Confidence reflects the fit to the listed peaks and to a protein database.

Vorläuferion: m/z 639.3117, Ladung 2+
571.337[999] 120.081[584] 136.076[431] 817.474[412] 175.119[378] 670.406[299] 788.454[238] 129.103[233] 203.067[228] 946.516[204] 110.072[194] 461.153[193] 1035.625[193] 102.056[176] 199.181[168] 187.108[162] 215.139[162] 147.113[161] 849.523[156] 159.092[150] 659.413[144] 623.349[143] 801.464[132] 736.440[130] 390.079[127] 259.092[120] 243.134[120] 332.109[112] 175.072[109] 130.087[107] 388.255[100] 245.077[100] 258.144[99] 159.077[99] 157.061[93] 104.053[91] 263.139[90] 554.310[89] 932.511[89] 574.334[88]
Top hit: SDEEFVPWIR
Reliability: 99%
Not ruled out: nothing close
Elemental formula: C59H84N14O18
Monoisotopic mass: 1276.6088 Da
Matched intensity: 53%
Cleavages seen: 6 of 9
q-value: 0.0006
Protein: Mak10 subunit, NatC N(Alpha)-terminal acetyltransferase (Tb05.3C6.330, Q582D3)
Protein's organism: Trypanosoma brucei
Residues whose order the peaks leave open: S1-D2, P7-I9
Peaks accounted for: 175.12 [y1], 571.34 [y4], 670.41 [y5], 817.47 [y6], 946.52 [y7], 203.07 [b2], 332.11 [b3], 461.15 [b4], 554.31 [y4-17], 175.07 [a2], 245.08 [internal DE], 259.09 [internal EE], 102.06 [imm(E)], 120.08 [imm(F)], 159.09 [imm(W)]

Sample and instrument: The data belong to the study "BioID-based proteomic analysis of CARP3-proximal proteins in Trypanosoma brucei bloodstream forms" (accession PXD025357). Taxonomy: Trypanosoma brucei. Sample conditions: material: cells; time: bloodstream form. Peptides were generated by digestion with trypsin. MS used: Q Exactive. The peak lists were processed by MaxQuant, which moves fragments of known charge to their 1+ m/z.